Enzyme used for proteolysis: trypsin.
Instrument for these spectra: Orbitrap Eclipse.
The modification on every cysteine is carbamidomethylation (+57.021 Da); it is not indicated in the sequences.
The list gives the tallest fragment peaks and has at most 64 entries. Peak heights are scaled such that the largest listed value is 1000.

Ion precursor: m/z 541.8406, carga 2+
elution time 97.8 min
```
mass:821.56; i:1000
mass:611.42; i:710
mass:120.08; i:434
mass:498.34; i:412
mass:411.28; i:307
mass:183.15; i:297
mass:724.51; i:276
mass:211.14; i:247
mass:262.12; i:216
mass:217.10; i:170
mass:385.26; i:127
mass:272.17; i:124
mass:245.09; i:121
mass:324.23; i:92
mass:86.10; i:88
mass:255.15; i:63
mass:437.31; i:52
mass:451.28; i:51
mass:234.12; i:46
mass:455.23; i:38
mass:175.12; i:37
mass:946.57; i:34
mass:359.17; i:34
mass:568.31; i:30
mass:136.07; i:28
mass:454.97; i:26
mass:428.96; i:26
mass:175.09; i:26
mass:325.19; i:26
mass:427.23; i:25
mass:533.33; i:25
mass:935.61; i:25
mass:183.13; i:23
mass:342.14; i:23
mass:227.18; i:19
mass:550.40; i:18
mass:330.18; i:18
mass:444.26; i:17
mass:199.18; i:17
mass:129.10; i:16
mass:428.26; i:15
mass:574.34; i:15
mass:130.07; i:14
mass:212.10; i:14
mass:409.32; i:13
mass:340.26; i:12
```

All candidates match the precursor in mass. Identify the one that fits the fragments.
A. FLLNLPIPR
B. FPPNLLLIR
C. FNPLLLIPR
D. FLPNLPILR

Answer: C

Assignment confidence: secure
Peaks accounted for: Imm-L/I = 86.10, Imm-F = 120.08, y1 = 175.12, PL-CO internal = 183.15, LL-CO internal = 199.18, PL internal = 211.14, NP internal = 212.10, LL internal = 227.18, a2 = 234.12, b2-NH3 = 245.09, y2-NH3 = 255.15, b2 = 262.12, y2 = 272.17, PLL internal = 324.23, NPL internal = 325.19, LLL internal = 340.26, b3-NH3 = 342.14, b3 = 359.17, y3 = 385.26, y7^2+ = 411.28, PLLL internal = 437.31, b4-NH3 = 455.23, y4 = 498.34, prec-NH3^2+ = 533.33, PLLLI internal = 550.40, b5-NH3 = 568.31, y5 = 611.42, y6 = 724.51, y7 = 821.56, y8 = 935.61